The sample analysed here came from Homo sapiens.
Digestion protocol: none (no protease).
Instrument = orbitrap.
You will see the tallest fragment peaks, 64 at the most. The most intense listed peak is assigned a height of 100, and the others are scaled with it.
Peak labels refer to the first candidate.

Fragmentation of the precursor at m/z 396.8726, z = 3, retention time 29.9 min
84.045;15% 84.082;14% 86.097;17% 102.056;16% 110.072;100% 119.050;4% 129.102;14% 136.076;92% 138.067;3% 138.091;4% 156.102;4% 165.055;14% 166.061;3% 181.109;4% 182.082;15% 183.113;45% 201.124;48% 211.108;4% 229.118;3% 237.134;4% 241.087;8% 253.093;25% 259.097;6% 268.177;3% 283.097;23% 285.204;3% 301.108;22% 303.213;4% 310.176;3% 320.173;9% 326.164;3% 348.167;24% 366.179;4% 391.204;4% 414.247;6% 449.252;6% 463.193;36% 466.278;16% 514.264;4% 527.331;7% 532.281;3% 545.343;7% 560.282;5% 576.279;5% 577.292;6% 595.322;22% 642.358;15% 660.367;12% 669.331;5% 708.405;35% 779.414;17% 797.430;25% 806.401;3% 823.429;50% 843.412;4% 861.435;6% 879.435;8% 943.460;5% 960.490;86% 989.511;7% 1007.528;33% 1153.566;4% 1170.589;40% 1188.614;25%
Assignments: 182.082 is y1 +Y, 310.176 is y2 +K, 466.278 is y3 +R, 595.322 is y4 +E, 708.405 is y5 +L, 823.429 is y6 +D, 960.490 is y7 +H, 229.118 is b2 +EV, 366.179 is b3 +H, 879.435 is b7, 1007.528 is b8 +K, 449.252 is y3-NH3, 806.401 is y6-NH3, 943.460 is y7-NH3, 211.108 is b2-H2O, 348.167 is b3-H2O, 463.193 is b4-H2O, 576.279 is b5-H2O, 989.511 is b8-H2O, 102.056 is a1, 201.124 is a2, 237.134 is internal-VH, 253.093 is internal-HD, 285.204 is internal-RK, 414.247 is internal-ERK, 514.264 is internal-DLER, 527.331 is internal-LERK, 84.045 is imm(E-H2O), 84.082 is imm(K-NH3), 86.097 is imm(L/I), 110.072 is imm(H), 136.076 is imm(Y)
Peptide matches:
#1 EVHDLERKY (prob. 0.99)
PTMs: none; Theoretical neutral mass: 1187.5935 Da; Mass error: +2.1 ppm; Bond coverage: 7 of 8; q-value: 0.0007; Observed mass: 1187.596 Da; Order not shown by the fragments: E1-V2